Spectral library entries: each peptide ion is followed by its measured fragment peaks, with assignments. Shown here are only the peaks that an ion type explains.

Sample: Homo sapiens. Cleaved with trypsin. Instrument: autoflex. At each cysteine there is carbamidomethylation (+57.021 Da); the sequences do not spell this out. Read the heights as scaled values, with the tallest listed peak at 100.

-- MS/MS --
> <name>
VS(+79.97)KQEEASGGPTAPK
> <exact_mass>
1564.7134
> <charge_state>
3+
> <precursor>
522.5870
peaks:
1) '244.163': 21 y2
2) '416.248': 11 y4
3) '513.299': 35 y5
4) '570.322': 29 y6
5) '627.342': 89 y7
6) '714.373': 100 y8
7) '785.411': 40 y9
8) '914.452': 9 y10
Chance of being right: 90%

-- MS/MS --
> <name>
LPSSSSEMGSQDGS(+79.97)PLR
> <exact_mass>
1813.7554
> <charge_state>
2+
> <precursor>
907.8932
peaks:
1) '385.250': 23 y3
2) '511.289': 14 y5-H3PO4
3) '559.269': 10 b6
4) '609.269': 15 y5
5) '688.312': 12 b7
6) '724.300': 15 y6
7) '802.348': 24 y16-H3PO4^2
8) '802.819': 12 y15^2
9) '851.342': 38 y16^2
10) '858.890': 100 p-H3PO4^2
11) '899.362': 7 p-NH3^2
12) '996.407': 37 y9
13) '1029.472': 15 y10-H3PO4
Chance of being right: 99%